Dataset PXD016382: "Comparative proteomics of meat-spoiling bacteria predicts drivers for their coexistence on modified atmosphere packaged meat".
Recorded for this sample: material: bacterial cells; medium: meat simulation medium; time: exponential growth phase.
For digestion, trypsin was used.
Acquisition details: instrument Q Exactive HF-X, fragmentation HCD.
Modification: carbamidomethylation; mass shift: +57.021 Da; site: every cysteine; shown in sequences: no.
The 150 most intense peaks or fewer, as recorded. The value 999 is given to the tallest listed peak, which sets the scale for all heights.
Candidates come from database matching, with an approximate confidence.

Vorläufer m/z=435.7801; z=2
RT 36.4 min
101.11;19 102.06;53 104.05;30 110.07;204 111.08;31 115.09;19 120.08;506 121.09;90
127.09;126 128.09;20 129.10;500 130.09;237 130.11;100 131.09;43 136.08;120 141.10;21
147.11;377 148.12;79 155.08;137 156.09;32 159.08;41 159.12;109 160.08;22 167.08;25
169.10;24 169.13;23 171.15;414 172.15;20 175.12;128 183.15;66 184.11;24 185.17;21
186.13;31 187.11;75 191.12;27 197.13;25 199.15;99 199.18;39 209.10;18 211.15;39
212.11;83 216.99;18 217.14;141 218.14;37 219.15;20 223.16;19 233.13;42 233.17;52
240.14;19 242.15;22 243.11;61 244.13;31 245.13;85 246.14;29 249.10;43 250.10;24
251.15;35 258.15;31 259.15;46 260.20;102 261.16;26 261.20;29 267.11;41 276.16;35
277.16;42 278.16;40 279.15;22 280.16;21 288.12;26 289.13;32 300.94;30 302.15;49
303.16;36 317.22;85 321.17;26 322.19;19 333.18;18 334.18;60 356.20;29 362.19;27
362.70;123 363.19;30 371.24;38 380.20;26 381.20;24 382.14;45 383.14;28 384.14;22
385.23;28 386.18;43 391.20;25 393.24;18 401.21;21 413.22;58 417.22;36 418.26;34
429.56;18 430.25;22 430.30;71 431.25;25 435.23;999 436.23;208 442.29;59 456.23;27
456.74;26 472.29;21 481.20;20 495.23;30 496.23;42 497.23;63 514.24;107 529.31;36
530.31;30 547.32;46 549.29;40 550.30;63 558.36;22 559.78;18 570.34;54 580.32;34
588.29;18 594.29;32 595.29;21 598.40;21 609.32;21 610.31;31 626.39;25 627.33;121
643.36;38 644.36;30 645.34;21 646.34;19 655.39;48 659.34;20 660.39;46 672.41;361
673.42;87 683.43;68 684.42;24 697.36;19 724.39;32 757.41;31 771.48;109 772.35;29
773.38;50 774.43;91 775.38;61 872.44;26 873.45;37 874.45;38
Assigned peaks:
| m/z | ion |
|---|---|
| 101.11 | imm. K |
| 129.10 | y1-H2O |
| 130.09 | y1-NH3 |
| 130.11 | y1-H2O M+1 |
| 131.09 | y1-NH3 M+1 |
| 147.11 | y1 |
| 148.12 | y1 M+1 |
| 171.15 | a2 |
| 172.15 | a2 M+1 |
| 199.15 | b2 |
| 260.20 | y2 |
| 261.20 | y2 M+1 |
| 317.22 | y3 |
| 356.20 | int NQL |
| 413.22 | int NQLG |
| 655.39 | y6-NH3 |
| 672.41 | y6 |
| 673.42 | y6 M+1 |
| 771.48 | y7 |
Top hit: VVNQLGLK
ID confidence: firm, 99%
Mods: none
Error: +14.0 ppm
Share of listed intensity explained: 28%
Cleavages seen: 5 of 7
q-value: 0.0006
From protein: YqeG family HAD IIIA-type phosphatase (RAK27_15815, A0AAW9JWY3)
Observed mass: 869.546 Da
Residues whose order the peaks leave open: N3-L5